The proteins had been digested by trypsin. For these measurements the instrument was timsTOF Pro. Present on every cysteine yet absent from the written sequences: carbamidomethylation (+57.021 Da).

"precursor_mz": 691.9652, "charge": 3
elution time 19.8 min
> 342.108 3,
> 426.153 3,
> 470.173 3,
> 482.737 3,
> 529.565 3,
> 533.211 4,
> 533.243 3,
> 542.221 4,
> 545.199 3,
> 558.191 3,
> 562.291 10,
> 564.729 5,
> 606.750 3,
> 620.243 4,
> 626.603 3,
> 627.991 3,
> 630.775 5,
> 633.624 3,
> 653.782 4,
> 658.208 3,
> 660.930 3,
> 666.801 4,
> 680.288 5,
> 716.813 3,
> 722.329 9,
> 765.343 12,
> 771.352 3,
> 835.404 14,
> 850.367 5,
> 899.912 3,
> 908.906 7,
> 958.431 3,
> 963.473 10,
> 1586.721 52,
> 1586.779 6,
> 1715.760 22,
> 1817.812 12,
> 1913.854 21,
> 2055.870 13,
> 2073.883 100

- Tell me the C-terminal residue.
  The residue is arginine (R).

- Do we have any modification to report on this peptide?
  No modification to report.

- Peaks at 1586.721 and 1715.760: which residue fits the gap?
  Spacing 129.039 -> glutamate (E), residue mass 129.043.

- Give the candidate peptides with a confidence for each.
  1. CPTEGPTACHQLCTASQR - confident

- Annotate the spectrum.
  426.153 = int. CHQ; 470.173 = b4-H2O; 545.199 = b5; 562.291 = y5; 620.243 = b11++; 630.775 = y10++; 716.813 = y12++; 722.329 = y6; 765.343 = y13++; 835.404 = y7; 899.912 = y16-H2O++; 908.906 = y16++; 963.473 = y8; 1586.721 = y14; 1715.760 = y15; 1913.854 = y17; 2073.883 = precursor

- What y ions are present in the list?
  y5, y6, y7, y8, y10, y12, y13, y14, y15, y16 and y17.